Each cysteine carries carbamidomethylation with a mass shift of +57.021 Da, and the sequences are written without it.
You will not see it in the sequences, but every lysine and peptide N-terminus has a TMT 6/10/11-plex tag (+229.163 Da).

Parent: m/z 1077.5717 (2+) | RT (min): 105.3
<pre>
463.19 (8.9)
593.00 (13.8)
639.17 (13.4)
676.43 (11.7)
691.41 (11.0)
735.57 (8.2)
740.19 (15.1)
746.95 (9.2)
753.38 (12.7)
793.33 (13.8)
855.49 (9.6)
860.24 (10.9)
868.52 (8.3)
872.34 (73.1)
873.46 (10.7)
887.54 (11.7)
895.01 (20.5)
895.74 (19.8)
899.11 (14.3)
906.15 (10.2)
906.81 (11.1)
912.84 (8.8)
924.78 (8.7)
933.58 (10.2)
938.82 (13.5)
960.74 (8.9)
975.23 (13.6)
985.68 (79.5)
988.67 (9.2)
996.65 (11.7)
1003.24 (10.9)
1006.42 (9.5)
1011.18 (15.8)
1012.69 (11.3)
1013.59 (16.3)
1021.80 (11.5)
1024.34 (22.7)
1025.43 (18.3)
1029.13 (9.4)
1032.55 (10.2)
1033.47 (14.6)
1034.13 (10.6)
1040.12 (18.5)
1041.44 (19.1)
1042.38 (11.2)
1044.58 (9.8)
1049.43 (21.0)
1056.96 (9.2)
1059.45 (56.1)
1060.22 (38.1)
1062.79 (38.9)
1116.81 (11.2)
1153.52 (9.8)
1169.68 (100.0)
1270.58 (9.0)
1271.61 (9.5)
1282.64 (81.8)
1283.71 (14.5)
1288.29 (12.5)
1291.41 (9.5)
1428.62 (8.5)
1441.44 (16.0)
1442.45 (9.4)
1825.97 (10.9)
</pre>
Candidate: VPTADLEDVLPLAEDITN (confidence 0.35)
Observed mass: 2153.129 Da
Fragment assignments:
1169.68	b9
1282.64	b10
985.68	y9
872.34	y8
1441.44	y13
1283.71	b10+i
1825.97	y17
873.46	y8+i
1442.45	y13+i

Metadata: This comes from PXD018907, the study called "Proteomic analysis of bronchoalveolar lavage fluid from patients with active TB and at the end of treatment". Sample origin: Homo sapiens. Conditions of this sample: material: bronchoalveolar lavage fluid supernatant; mixed groups: active TB pretreatment and end of treatment in one TMT set; extract: albumin and IgG depleted, C18 StageTip fractionated peptides; fraction: fraction 3. The proteins were cleaved with trypsin. Precursors were fragmented using CID; instrument: Orbitrap Fusion Lumos. Low-resolution MS/MS; allow 0.5 m/z on fragment masses.